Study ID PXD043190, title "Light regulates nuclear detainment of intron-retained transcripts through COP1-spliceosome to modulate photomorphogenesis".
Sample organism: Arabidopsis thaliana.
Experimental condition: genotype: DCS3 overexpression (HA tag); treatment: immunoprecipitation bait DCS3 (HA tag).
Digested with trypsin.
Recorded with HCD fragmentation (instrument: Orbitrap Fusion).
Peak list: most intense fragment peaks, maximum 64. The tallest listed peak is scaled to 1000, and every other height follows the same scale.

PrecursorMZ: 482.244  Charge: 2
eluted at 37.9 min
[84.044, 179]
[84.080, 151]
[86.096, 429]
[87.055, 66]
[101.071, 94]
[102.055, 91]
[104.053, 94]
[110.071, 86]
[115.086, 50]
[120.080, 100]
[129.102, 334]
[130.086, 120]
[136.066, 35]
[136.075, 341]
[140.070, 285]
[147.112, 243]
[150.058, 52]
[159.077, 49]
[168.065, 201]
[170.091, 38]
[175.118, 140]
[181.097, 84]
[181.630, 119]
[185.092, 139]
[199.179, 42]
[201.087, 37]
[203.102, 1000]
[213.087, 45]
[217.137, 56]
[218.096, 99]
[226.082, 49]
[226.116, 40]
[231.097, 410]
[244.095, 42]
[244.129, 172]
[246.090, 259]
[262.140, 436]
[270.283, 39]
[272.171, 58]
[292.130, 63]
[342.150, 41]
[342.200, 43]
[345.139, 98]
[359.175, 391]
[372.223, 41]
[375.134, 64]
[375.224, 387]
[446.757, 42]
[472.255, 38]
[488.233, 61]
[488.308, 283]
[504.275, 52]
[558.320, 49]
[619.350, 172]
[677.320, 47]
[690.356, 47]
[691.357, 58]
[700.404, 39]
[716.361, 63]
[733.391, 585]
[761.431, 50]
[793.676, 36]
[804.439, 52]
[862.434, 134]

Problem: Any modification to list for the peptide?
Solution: Modifications to report: none.

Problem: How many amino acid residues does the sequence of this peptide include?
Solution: Residues: 8.

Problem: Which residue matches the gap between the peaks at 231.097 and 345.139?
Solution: The interval measures 114.042 and matches asparagine (N), residue mass 114.043.

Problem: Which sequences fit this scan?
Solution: TENMLLDK (secure)

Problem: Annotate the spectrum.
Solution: 203.102 a2, 733.391 y6, 262.140 y2, 86.096 immonium L/I, 231.097 b2, 359.175 NML internal, 375.224 y3, 129.102 y1-H2O, 488.308 y4, 246.090 NM internal, 147.112 y1, 84.044 immonium E-H2O, 619.350 y5, 244.129 y2-H2O, 84.080 immonium K-NH3, 862.434 y7, 130.086 y1-NH3, 218.096 NM-CO internal, 345.139 b3, 104.053 immonium M, 102.055 immonium E, 87.055 immonium N, 375.134 ENM internal, 716.361 y6-NH3, 213.087 b2-H2O, 342.200 LLD internal, 472.255 NMLL internal

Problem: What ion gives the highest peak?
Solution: Peak m/z 203.102 -> a2: the first 2 residues (TE), charge 1+, minus CO.

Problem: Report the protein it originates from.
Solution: Serine/threonine-protein kinase 54 (CBC1, Q9SSA4), residues 256 to 263; it is shared, with other genes numbering 2.

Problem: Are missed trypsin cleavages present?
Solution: Missed cleavages: none.

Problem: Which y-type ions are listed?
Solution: y1, y2, y3, y4, y5, y6 and y7.